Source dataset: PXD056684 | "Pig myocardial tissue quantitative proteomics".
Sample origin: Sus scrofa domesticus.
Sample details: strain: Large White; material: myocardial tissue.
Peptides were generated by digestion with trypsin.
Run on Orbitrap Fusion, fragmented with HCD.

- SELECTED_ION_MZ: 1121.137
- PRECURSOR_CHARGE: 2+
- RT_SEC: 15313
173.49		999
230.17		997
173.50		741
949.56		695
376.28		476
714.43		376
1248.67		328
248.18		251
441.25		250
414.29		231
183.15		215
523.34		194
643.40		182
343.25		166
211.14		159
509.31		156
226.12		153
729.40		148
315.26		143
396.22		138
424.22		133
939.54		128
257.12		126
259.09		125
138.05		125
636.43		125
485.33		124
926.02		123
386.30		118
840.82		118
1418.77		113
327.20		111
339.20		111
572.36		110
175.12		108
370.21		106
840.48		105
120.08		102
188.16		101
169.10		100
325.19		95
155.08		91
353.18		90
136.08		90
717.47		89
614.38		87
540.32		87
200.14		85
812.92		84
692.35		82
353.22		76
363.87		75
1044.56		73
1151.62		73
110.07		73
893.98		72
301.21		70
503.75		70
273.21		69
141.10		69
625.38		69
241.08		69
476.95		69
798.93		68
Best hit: IAAANLVGIGLPSDPSELFK(+229.16)
Assignment confidence: 90%
Lower-ranked matches: none found
Calculated monoisotopic mass: 2240.2619 Da
Intensity explained: 34%
Neutral mass: 2240.259 Da
Residues the ladder does not order: I1-A4, L6-I9, G10-L11, S13-D14, P15-E17
Annotation: 120.08 is imm F | 230.17 is cleaved tag | 257.12 is internal-AAN | 327.20 is b4 | 370.21 is internal-AANL | 376.28 is y1 | 424.22 is b5-NH3 | 441.25 is b5 | 523.34 is y2 | 636.43 is y3 | 949.56 is y6 | 1151.62 is y8 | 1248.67 is y9 | 1418.77 is y11